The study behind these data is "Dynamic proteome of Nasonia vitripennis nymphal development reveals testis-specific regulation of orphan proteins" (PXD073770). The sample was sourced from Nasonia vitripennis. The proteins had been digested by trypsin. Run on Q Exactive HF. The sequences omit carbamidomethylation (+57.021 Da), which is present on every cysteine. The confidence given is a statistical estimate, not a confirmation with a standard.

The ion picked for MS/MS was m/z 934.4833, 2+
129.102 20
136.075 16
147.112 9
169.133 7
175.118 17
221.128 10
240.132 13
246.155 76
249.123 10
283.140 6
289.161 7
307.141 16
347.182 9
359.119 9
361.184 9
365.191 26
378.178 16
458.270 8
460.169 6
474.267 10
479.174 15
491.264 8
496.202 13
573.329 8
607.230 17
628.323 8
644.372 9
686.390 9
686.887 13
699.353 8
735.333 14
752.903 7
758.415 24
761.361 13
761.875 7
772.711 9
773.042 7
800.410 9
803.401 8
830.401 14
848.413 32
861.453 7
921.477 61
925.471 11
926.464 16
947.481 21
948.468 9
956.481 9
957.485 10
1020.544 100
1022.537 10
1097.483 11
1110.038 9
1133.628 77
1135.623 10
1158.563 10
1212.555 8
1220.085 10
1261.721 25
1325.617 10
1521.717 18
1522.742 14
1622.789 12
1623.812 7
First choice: FTDDQKIVYNAVLDAR (prob. 99%)
PTMs: none | Elemental formula: C83H130N22O27 | Matched intensity: 62% | Cleavages seen: 14 of 15 | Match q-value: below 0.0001 | Residues the ladder does not order: F1-T2
Fragment assignments:
129.102 20 none
136.075 16 imm Y
147.112 9 none
169.133 7 none
175.118 17 y1+
221.128 10 a2+
240.132 13 none
246.155 76 y2+
249.123 10 b2+
283.140 6 none
289.161 7 none
307.141 16 none
347.182 9 none
359.119 9 int DDQ
361.184 9 y3+
365.191 26 none
378.178 16 none
458.270 8 none
460.169 6 int TDDQ
474.267 10 y4+
479.174 15 b4+
491.264 8 none
496.202 13 none
573.329 8 y5+
607.230 17 b5+
628.323 8 none
644.372 9 y6+
686.390 9 y12-H2O++
686.887 13 y12-NH3++
699.353 8 none
735.333 14 b6+
752.903 7 y13++
758.415 24 y7+
761.361 13 none
761.875 7 none
772.711 9 none
773.042 7 none
800.410 9 none
803.401 8 b14-NH3++
830.401 14 b7-H2O+
848.413 32 b7+
861.453 7 none
921.477 61 y8+
925.471 11 precursor-H2O++
926.464 16 none
947.481 21 b8+
948.468 9 none
956.481 9 none
957.485 10 none
1020.544 100 y9+
1022.537 10 none
1097.483 11 none
1110.038 9 none
1133.628 77 y10+
1135.623 10 none
1158.563 10 none
1212.555 8 none
1220.085 10 none
1261.721 25 y11+
1325.617 10 none
1521.717 18 none
1522.742 14 none
1622.789 12 b14+
1623.812 7 none